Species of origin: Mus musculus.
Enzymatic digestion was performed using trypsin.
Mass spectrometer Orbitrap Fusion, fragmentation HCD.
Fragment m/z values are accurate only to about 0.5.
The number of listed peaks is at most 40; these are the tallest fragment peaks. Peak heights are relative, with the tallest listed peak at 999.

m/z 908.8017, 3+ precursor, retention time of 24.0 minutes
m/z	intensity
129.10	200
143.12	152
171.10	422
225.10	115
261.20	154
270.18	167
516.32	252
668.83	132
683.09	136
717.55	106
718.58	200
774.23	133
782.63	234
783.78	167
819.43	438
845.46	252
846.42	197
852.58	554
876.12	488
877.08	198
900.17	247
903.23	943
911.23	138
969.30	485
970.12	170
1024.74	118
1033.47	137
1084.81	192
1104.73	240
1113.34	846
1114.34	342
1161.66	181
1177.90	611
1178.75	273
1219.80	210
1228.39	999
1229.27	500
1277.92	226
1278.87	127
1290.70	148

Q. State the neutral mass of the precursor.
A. It is 2723.383 Da, since (m/z − 1.00728) × 3 gives that value.

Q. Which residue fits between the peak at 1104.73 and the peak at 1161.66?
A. The gap amounts to 56.93; the matching residue is glycine (G) at residue mass 57.02.

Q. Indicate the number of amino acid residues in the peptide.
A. The peptide has 26 residues.

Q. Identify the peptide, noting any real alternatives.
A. VAVTEGCQPSRVHAQGPGLKEAFTNK
Probability correct: 99%

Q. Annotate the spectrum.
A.
- y23²⁺, 1228.39
- precursor-H2O³⁺, 903.23
- y21²⁺, 1113.34
- y22²⁺, 1177.90
- y24³⁺, 852.58
- y25³⁺, 876.12
- y18²⁺, 969.30
- y23³⁺, 819.43
- b2, 171.10
- y10, 1104.73
- b15²⁺, 782.63
- y24²⁺, 1277.92
- b14²⁺, 718.58
- y1-H2O, 129.10
- y20²⁺, 1084.81
- y11, 1161.66
- b3, 270.18
- y2, 261.20
- a2, 143.12
- y19²⁺, 1033.47
- b13²⁺, 683.09